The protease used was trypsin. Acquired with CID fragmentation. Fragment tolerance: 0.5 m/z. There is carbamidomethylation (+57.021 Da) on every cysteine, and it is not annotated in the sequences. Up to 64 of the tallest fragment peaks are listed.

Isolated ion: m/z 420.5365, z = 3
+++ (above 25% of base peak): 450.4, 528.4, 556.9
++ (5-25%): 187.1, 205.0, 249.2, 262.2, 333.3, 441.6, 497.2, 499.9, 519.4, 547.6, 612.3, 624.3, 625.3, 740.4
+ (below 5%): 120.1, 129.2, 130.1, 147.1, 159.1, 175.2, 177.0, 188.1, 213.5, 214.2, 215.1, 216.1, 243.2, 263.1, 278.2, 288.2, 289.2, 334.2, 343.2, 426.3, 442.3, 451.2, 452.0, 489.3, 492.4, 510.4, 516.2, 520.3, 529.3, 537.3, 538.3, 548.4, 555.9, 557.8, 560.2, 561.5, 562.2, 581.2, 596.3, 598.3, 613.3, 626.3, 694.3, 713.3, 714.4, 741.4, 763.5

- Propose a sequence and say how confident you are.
  FGGVWTDAHNR
Posterior probability: 99%

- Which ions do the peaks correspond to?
  y2	289.2
y3	426.3
y4	497.2
y4²⁺	249.2
y5	612.3
y6	713.3
y7²⁺	450.4
y8²⁺	499.9
y9²⁺	528.4
y10²⁺	556.9
b2	205.0
b3	262.2
b2-H2O	187.1
a2	177.0
a4	333.3
y7-H2O²⁺ or y7-NH3²⁺	441.6
y5 isotope	613.3
y6 isotope	714.4

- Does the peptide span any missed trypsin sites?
  It has none.

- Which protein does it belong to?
  Mannose-1-phosphate guanyltransferase (B9G79_17530, A0A1Z3NCR5, Bdellovibrio bacteriovorus), residues 148 to 158.

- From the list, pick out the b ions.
  b2 and b3.